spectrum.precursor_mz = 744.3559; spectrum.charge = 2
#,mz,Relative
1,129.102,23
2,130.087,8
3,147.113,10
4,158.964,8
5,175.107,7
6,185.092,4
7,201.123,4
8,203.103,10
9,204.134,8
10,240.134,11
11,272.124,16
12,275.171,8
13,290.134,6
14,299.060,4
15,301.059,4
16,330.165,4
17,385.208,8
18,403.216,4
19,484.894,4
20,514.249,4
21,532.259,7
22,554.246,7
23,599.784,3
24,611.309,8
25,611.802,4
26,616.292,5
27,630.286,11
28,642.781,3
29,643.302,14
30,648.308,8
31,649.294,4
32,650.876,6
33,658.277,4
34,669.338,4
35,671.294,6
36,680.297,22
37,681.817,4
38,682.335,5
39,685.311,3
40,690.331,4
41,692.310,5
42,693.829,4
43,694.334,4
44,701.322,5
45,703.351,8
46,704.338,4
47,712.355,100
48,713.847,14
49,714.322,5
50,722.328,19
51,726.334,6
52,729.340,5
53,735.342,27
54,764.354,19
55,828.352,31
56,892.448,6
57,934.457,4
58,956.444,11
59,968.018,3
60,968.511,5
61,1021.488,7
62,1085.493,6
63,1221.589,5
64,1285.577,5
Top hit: TTSLEKPSEAM(ox)AGK plus a sodium ion in place of a proton (+21.982 Da), site not determined
Confidence: probable
Precursor neutral mass: 1486.697 Da
Fragment ions:
ion	m/z
y1-H2O	129.102
y1-NH3	130.087
y1	147.113
a2	175.107
b2-H2O	185.092
b2	203.103
y2	204.134
b3-H2O	272.124
y3	275.171
b3	290.134
b4-H2O	385.208
b4	403.216
b5	554.246
y11 2+	599.784
y12-CH4SO 2+	611.309
b12 2+	642.781
y12 2+	643.302
b13 2+	671.294
b6	682.335
y13-NH3 2+	685.311
y13 2+	693.829
y13 2+ 13C	694.334
precursor-CH4SO 2+	712.355
precursor-H2O 2+	735.342
y9	934.457
y10-CH4SO	1021.488
y10	1085.493

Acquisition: The sample originates from Arabidopsis thaliana. Sample conditions: material: seedling nuclei; time: 10 days old; genotype: DEK3-GFP wild type; treatment: GFP immunoprecipitation; extract: anti-GFP pull-down of cross-linked nuclear extract. The proteins were cleaved with trypsin. How were the spectra acquired? On Q Exactive, using HCD.